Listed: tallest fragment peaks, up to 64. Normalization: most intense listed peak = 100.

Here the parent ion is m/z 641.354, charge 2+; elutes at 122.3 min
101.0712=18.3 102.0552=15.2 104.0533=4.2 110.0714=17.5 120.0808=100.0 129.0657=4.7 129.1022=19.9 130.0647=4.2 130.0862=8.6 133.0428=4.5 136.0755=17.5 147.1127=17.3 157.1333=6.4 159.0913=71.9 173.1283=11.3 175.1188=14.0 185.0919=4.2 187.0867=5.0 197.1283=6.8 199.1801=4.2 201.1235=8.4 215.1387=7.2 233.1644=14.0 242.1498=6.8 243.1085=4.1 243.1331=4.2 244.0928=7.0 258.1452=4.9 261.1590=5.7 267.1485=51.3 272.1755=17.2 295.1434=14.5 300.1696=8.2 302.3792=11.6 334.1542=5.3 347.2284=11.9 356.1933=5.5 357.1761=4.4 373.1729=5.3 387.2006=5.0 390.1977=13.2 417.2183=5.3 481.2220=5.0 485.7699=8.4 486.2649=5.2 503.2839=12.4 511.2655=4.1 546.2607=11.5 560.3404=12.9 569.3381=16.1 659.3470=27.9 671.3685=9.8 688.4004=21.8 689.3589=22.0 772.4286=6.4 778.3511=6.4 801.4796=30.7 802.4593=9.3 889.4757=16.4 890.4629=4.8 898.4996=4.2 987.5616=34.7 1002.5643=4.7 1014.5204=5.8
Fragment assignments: 147.1127 y1 +K; 347.2284 y3 +SL; 560.3404 y5 +NV; 688.4004 y6 +Q; 801.4796 y7 +I; 987.5616 y8 +W; 295.1434 b2 +FF; 481.2220 b3 +W; 129.1022 y1-H2O; 130.0862 y1-NH3; 671.3685 y6-NH3; 485.7699 y8-NH3++; 267.1485 a2; 173.1283 int SL-CO; 201.1235 int SL; 242.1498 int IQ; 243.1085 int QN; 272.1755 int WI-CO; 300.1696 int WI; 334.1542 int FW; 356.1933 int IQN; 101.0712 imm Q; 120.0808 imm F; 159.0913 imm W; 486.2649 y8-NH3++ isotope
Top candidate: FFWIQNVSLK
Confidence: confident
Monoisotopic mass: 1280.6917 Da | Bond coverage: 6 of 9 | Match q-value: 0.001 | Neutral mass: 1280.693 Da | Stretches of unproven order: N6-V7, S8-L9

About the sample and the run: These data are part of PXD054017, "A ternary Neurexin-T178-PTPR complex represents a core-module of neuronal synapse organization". Species listed for the study: Mus musculus and Rattus norvegicus. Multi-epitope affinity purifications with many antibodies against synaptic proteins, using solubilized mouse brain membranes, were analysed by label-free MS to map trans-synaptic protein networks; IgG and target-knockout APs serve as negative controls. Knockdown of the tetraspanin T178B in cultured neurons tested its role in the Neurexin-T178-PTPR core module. Recorded for this sample: material: brain membrane fraction; treatment: none (input membranes); method: Q Exactive HF-X, HCD top25. Protease for the digest: trypsin. The technique used to fragment the peptides was HCD.